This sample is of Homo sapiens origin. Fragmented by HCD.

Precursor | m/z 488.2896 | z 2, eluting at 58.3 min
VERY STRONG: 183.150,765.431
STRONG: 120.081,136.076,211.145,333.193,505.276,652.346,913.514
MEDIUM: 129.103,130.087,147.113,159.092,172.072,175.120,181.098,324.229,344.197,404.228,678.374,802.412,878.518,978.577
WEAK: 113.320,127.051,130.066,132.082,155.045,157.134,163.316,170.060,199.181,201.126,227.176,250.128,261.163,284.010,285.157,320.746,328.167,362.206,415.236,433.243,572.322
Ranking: {"PIIFTAWK": "very high, 99%"}
Error: +5.8 ppm; Protein match: Armadillo repeat-containing protein 6 (ARMC6, Q6NXE6); Position in protein: 138-145; Neutral mass: 974.565 Da
Labelled peaks:
- F immonium, 120.081
- y1-18, 129.103
- y1-17, 130.087
- y1, 147.113
- W immonium, 159.092
- a2, 183.150
- int II-28, 199.181
- b2, 211.145
- int II, 227.176
- int IF, 261.163
- b3, 324.229
- y2, 333.193
- int IFT-18, 344.197
- int IFT, 362.206
- y3, 404.228
- int IFTA, 433.243
- y4, 505.276
- y5, 652.346
- y6, 765.431
- y7, 878.518